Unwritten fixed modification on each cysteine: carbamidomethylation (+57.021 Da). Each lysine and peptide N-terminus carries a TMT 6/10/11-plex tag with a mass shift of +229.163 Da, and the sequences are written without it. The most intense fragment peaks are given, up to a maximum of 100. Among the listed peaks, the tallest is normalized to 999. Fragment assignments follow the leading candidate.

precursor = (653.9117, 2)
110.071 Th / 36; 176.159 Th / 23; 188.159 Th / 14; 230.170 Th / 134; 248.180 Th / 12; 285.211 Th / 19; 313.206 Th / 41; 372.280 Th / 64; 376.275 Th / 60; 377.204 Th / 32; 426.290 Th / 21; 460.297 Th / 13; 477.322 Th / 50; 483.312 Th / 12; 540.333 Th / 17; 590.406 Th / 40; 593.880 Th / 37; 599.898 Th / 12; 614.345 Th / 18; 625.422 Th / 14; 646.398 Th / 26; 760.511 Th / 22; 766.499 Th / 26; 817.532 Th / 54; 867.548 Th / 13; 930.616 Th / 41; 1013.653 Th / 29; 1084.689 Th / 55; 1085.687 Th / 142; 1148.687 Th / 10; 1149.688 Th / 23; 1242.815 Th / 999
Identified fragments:
mz,ion
230.170,tag ion
376.275,y1
377.204,b1
426.290,b2-64
460.297,y2-17
477.322,y2
483.312,b3-64
540.333,b4-64
590.406,y3
760.511,y5
766.499,b6-64
817.532,y6
867.548,b7-64
930.616,y7
Possible peptides: {"M(ox)IGGIITK": "90%"}
Chemical formula: C53[13C]8H109N11[15N]2O15S | Calculated mass: 1305.8096 Da | Matched intensity: 25% | Bond coverage: 6 of 7 | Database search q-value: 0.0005 | Taxon: Nematostella vectensis | Precursor neutral mass: 1305.809 Da | Residues the ladder does not order: G4-I5

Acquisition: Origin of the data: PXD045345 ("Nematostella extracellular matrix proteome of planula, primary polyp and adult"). The sample material stems from Nematostella vectensis. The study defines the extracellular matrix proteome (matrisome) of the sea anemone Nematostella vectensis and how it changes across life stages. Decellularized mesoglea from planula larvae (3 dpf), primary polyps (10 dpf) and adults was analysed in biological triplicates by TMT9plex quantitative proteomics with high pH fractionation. Sample details: material: decellularized mesoglea (extracellular matrix). Protease: trypsin. MS/MS acquired on Q Exactive.